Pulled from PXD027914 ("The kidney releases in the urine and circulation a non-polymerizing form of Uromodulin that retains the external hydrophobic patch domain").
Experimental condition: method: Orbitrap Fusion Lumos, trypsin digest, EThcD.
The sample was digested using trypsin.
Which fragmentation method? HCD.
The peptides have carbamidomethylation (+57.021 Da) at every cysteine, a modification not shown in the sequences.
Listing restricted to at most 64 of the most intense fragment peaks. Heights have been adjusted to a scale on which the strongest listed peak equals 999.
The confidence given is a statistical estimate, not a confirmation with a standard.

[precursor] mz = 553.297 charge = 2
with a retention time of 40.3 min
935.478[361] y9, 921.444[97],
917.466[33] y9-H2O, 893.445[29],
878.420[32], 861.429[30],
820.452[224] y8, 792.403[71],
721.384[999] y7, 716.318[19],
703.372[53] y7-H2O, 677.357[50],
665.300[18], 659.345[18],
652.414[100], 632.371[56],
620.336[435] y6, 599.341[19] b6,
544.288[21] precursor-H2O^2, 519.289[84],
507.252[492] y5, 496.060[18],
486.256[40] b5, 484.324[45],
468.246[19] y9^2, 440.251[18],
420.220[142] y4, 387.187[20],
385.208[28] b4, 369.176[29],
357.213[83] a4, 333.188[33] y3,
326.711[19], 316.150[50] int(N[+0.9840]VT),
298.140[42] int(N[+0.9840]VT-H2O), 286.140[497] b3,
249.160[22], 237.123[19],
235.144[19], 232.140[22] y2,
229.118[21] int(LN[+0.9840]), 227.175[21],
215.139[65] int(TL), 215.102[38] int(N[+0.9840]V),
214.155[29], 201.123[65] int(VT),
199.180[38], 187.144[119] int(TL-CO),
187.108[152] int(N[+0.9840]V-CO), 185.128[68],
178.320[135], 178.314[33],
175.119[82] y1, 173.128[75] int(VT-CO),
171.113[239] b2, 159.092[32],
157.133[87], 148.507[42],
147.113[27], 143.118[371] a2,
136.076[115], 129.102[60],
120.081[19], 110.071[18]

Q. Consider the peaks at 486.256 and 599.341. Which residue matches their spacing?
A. A difference of 113.085 is observed; it matches leucine or isoleucine (L/I), residue mass 113.084.

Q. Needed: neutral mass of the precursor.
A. Neutral mass: 1104.579 Da; formula: (m/z − 1.00728) × 2.

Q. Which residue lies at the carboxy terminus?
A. Arginine, R.

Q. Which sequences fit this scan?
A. GLN[+0.9840]VTLSSTGR [99%]

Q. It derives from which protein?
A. Complement C4-A (C4A, P0C0L4), residues 1326 to 1336; it is shared, with other genes numbering 1.